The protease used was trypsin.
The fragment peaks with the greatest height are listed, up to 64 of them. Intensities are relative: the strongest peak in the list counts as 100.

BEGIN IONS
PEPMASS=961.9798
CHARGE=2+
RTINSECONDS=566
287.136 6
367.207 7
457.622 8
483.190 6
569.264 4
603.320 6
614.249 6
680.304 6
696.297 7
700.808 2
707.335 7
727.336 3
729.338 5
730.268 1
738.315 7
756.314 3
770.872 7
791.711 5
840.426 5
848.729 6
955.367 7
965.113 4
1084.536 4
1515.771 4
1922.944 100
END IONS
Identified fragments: 569.26 (y5); 614.25 (b6); 727.34 (b7 +L); 840.43 (b8 +L); 483.19 (b5-17); 287.14 (a3); 1922.94 (parent)
Top hit: [Acetyl]-ASNNANLLTVKGESDYGK
Match probability: 60%